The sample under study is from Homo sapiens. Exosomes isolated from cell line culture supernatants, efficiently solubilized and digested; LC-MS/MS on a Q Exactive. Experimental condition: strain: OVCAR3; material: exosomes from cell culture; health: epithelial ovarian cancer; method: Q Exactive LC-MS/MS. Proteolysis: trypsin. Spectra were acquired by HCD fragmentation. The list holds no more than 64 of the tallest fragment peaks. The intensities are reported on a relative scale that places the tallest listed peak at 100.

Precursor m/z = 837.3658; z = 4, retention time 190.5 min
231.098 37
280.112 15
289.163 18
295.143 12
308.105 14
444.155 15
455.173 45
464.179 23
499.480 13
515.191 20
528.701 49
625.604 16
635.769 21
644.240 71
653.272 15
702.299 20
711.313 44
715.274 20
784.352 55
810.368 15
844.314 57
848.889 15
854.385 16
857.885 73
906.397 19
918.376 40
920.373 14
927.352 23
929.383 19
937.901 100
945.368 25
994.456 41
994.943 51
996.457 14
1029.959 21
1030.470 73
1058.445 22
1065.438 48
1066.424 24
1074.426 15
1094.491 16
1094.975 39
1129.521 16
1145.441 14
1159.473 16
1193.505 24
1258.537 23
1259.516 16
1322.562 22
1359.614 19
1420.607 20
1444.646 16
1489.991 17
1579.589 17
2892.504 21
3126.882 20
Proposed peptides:
1) LTPGC[Carbamidomethyl]EAEAETEAIC[Carbamidomethyl]FFVQQFTDM[Oxidation]EHNR	90%
Error: -1.1 ppm
Matched intensity: 43%
Bonds covered: 13 of 27
Protein: Fatty acid synthase (FASN, P49327)
Residues: 2355-2382
Protein's organism: Homo sapiens
Observed mass: 3345.434 Da
Peak labels: y2 (289.163), internal-PGC[Carbamidomethyl]E (444.155), internal-C[Carbamidomethyl]FF (455.173), internal-PGC[Carbamidomethyl]EA (515.191), y14^3+ (625.604), y5 (702.299), b7-H2O (711.313), y12^2+ (784.352), y13-H2O^2+ (848.889), y13^2+ (857.885), y7 (918.376), y14-NH3^2+ (929.383), y14^2+ (937.901), y15^2+ (994.456), y16^2+ (1029.959), b10 (1058.445), y8 (1065.438), y17^2+ (1094.491), y9 (1193.505), y11 (1420.607)